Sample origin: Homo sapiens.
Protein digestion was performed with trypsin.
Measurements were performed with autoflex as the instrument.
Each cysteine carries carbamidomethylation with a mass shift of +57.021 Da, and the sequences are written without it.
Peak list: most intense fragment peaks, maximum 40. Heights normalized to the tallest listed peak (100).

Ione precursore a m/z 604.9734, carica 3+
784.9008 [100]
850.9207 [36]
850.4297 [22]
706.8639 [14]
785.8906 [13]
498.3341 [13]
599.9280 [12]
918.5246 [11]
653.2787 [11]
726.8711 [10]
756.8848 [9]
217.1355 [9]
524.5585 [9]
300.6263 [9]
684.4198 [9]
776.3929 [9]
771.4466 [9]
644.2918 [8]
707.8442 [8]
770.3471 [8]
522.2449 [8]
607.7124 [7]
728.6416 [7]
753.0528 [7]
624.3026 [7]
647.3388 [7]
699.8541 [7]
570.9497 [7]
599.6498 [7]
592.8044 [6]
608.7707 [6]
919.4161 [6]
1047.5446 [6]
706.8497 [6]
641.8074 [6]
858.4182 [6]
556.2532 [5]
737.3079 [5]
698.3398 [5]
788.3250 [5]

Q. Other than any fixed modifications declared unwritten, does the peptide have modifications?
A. No modification to report.

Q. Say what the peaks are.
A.
mz,ion
498.3341,y4
684.4198,y5 +W
771.4466,y6 +S
918.5246,y7 +F
1047.5446,y8 +E
592.8044,y9++ +H
706.8639,y11++ +NN
784.9008,y13++ +GV
850.4297,y14++ +M
698.3398,y11-NH3++
776.3929,y13-NH3++
556.2532,b10-H2O++
217.1355,a2

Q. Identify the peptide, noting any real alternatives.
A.
1. LMGVNNHEFSWLIPR | very high

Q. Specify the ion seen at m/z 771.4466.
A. The m/z 771.4466 peak is y6, meaning the last 6 residues (SWLIPR), charge 1+.

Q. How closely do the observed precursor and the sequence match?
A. The expected m/z is 604.9786, making the error -8.7 ppm.